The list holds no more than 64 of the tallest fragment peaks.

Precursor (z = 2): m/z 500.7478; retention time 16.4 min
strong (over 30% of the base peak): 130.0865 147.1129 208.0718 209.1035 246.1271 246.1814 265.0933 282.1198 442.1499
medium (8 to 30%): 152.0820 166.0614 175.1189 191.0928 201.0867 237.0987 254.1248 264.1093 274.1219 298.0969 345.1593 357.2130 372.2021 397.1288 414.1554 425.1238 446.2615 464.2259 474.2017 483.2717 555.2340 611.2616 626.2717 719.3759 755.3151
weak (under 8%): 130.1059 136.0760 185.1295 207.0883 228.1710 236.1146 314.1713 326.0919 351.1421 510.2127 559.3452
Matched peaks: 147.11 (y1+), 246.18 (y2+), 446.26 (y4+), 559.35 (y5+), 719.38 (y6+), 282.12 (b2+), 442.15 (b3+), 555.23 (b4+), 626.27 (b5+), 755.32 (b6+), 130.09 (y1-NH3+), 228.17 (y2-H2O+), 357.21 (y3-H2O+), 264.11 (b2-H2O+), 254.12 (a2+), 414.16 (a3+), 185.13 (internal IA), 201.09 (internal AE), 246.13 (internal C[+57.0215]I-CO), 274.12 (internal C[+57.0215]I), 298.10 (internal HC[+57.0215]), 314.17 (internal IAE), 345.16 (internal C[+57.0215]IA), 474.20 (internal C[+57.0215]IAE)
Top hit: [+57.0215]-SHC[+57.0215]IAEVK [0.75]; else other [0.25]

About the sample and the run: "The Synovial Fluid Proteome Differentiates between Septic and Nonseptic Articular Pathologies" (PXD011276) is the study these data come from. The sample was prepared from Equus caballus. The sample: material: synovial fluid; health: osteoarthritis; extract: ProteoMiner low-abundance protein enrichment, on-bead tryptic digest. The peptides result from digestion with trypsin. The peptides were measured on Q Exactive.